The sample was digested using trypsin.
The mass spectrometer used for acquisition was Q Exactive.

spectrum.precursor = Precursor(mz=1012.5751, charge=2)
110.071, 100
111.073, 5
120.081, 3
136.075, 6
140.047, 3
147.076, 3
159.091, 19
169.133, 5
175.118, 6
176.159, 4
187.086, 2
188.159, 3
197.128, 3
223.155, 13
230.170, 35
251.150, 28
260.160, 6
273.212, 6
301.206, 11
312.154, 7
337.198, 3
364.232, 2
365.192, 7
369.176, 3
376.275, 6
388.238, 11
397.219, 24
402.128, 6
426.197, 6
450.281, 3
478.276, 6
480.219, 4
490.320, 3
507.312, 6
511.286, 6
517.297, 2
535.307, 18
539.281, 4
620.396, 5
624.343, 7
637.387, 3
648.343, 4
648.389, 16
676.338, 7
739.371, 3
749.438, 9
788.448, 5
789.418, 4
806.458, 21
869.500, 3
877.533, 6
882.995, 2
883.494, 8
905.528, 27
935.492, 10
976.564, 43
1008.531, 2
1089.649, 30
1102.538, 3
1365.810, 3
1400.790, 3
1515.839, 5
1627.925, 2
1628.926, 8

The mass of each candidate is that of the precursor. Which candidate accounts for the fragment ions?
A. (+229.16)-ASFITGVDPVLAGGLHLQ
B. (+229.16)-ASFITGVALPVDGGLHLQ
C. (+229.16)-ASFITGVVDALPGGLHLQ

The answer is B, (+229.16)-ASFITGVALPVDGGLHLQ.

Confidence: confident
Fragment ions: y1 at 147.076 | y2 at 260.160 | y3 at 397.219 | y6 at 624.343 | y7 at 739.371 | y9 at 935.492 | b1 at 301.206 | b2 at 388.238 | b3 at 535.307 | b4 at 648.389 | b5 at 749.438 | b6 at 806.458 | b7 at 905.528 | b8 at 976.564 | b9 at 1089.649 | b12 at 1400.790 | b15 at 1627.925 | b16^2 at 882.995 | b3-H2O at 517.297 | b6-H2O at 788.448 | a1 at 273.212 | a3 at 507.312 | a4 at 620.396 | a7 at 877.533 | int PV-CO at 169.133 | int PV at 197.128 | int LH-CO at 223.155 | int LH at 251.150 | int PVD at 312.154 | int LHL at 364.232 | int GGLH at 365.192 | int PVDG at 369.176 | int PVDGG at 426.197 | int PVDGGL at 539.281 | immonium H at 110.071 | immonium F at 120.081 | intact tag at 230.170 | immonium H M+1 at 111.073